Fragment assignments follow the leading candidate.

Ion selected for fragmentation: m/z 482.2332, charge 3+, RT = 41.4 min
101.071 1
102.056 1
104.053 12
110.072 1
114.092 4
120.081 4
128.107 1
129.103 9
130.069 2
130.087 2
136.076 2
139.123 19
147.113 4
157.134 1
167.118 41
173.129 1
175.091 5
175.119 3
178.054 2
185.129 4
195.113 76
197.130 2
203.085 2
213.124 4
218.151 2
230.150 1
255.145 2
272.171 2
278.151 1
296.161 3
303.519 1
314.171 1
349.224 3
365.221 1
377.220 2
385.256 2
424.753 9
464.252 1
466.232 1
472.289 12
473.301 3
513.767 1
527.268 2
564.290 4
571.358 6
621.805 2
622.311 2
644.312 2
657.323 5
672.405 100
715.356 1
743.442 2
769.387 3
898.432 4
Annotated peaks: 147.113 (y1+ +K), 218.151 (y2+ +A), 365.221 (y3+ +F), 769.387 (y6+ +FQE), 898.432 (y7+ +E), 513.767 (y8++ +K), 564.290 (y9++ +T), 621.805 (y10++ +D), 657.323 (y11++ +A), 203.085 (b2+ +MA), 129.103 (y1-H2O+), 130.087 (y1-NH3+), 175.091 (a2+), 101.071 (immonium Q), 102.056 (immonium E), 104.053 (immonium M), 120.081 (immonium F), 622.311 (y10++ iso1)
Putative peptide: MADTKEFQEFAK, 90%
Mass error: +5.1 ppm | Share of listed intensity explained: 17% | Source protein: ABC transporter substrate-binding protein (KB449_10490, A0ABT6TEX3) | Protein positions: 218-229 | Observed mass: 1443.678 Da

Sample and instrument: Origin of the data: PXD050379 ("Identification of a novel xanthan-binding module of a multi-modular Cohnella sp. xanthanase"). organism=Cohnella sp. The sample: strain: 56 VKM B-36720; genome: JAZDQE000000000; material: culture supernatant (secretome); extract: in-gel tryptic digest. The protease used was trypsin. The spectra come from Q Exactive HF, and fragmentation was by HCD.